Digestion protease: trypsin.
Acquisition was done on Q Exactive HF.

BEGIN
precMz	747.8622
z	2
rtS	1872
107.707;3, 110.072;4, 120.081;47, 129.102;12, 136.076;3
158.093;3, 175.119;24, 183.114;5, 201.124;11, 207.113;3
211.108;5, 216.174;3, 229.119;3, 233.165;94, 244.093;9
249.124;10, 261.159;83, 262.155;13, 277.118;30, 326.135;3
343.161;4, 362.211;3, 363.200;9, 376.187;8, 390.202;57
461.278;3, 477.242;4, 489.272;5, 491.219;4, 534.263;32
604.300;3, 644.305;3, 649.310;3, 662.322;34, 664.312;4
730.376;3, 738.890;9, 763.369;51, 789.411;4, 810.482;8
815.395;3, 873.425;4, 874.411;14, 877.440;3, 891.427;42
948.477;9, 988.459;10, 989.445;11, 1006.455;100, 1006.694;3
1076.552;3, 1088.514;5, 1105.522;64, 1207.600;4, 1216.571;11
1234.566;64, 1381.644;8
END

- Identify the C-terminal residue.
  Arginine, R.

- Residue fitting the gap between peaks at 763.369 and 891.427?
  The residue matching the gap of 128.058 is glutamine (Q), residue mass 128.059.

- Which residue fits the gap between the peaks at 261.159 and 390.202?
  The spacing comes out at 129.043. That corresponds to glutamate (E), residue mass 129.043.

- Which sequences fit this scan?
  LFEVDQTQGNTSR - 0.99

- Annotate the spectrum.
  imm. F 120.081 | y1-NH3 158.093 | y1 175.119 | internal EV-CO 201.124 | internal EV-H2O 211.108 | internal EV 229.119 | a2 233.165 | internal DQ 244.093 | internal FE-CO 249.124 | b2 261.159 | internal FE 277.118 | internal VDQ 343.161 | a3 362.211 | y3 363.200 | internal FEV 376.187 | b3 390.202 | a4 461.278 | y4 477.242 | b4 489.272 | y5 534.263 | b5 604.300 | y6-H2O 644.305 | y6 662.322 | y7 763.369 | b7-H2O 815.395 | y8-H2O 873.425 | y8 891.427 | y9 1006.455 | y10 1105.522 | y11 1234.566 | y12 1381.644

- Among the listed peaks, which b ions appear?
  b2, b3, b4 and b5.

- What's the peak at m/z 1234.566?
  The ion observed at m/z 1234.566 is y11. It represents the last 11 residues (EVDQTQGNTSR), charge 1+.

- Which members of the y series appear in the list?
  y1, y3, y4, y5, y6, y7, y8, y9, y10, y11 and y12.

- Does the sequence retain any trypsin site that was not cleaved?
  Missed cleavages: none.